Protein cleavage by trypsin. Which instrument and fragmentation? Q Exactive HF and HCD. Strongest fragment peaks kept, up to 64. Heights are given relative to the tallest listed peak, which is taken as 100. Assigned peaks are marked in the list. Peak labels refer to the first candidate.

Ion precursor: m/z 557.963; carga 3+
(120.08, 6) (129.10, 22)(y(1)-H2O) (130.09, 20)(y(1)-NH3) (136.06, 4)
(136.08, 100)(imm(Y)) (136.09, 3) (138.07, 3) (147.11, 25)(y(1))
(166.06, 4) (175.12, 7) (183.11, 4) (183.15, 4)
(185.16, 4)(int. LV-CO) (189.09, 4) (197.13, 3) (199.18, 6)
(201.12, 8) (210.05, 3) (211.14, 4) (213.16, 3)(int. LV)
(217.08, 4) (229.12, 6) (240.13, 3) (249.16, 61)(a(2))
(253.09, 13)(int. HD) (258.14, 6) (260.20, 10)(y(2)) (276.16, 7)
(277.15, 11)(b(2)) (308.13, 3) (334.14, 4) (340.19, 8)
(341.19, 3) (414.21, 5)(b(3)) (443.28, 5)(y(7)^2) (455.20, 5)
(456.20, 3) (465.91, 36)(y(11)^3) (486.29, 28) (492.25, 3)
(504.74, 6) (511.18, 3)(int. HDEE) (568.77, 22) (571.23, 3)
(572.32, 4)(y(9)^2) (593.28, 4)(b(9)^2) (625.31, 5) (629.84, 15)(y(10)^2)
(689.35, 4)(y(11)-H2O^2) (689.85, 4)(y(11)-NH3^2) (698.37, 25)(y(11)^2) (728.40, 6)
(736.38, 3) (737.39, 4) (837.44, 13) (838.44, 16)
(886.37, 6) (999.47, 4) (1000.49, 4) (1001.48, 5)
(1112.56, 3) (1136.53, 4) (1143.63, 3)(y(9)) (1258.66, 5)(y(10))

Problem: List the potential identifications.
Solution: YIHDEEERLVQLK
Chance of being right: 99%
Alternatives: n/a